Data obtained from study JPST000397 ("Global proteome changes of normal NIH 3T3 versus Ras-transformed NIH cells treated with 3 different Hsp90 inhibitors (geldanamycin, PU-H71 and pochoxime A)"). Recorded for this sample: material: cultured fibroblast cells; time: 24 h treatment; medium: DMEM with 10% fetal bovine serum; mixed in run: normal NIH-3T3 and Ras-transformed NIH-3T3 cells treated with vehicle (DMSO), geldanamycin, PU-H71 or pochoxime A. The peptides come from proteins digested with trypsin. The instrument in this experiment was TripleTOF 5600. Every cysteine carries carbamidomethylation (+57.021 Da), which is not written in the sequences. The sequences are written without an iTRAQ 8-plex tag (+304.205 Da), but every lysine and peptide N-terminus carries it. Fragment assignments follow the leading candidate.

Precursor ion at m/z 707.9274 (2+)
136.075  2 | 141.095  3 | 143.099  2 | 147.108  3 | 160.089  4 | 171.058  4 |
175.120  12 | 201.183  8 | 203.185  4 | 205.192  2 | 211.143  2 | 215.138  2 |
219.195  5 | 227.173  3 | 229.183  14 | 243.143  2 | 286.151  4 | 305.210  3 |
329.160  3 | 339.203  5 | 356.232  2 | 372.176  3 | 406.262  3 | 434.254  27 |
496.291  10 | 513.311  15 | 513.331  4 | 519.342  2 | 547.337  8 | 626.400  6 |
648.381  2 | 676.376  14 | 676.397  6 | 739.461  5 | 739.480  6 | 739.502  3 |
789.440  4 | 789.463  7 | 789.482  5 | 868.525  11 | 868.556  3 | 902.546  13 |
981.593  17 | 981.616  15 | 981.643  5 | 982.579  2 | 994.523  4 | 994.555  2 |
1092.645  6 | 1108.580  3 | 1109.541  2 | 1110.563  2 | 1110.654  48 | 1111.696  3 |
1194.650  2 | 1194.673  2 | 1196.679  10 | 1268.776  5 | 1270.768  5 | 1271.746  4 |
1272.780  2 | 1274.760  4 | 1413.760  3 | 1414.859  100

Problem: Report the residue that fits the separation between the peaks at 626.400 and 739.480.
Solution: A gap of 113.080 fits leucine or isoleucine (L/I), residue mass 113.084.

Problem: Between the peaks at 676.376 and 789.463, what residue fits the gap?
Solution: The distance between the peaks is 113.087, which fits the residue mass of leucine or isoleucine (L/I), 113.084.

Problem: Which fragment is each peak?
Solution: 1414.859 parent | 434.254 b1 | 981.593 b6-H2O | 981.616 y8 | 513.311 y4 | 676.376 b3 | 902.546 b5 | 175.120 y1 | 868.525 y7 | 496.291 y4-NH3 | 547.337 b2 | 789.463 b4 | 626.400 y5 | 739.480 y6 | 339.203 internal PLQ | 286.151 y2-NH3 | 406.262 a1 | 305.210 intact tag | 648.381 a3 | 519.342 a2

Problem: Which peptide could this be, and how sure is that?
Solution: EIEIIPLQR
Confidence in the match: very strong

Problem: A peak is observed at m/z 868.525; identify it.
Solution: The annotation at m/z 868.525 is y7, which stands for the last 7 residues (EIIPLQR), charge 1+.

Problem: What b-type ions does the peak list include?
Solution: b1, b2, b3, b4 and b5.

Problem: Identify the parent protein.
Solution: Inositol monophosphatase 1 (Impa1, O55023), residues 265 to 273.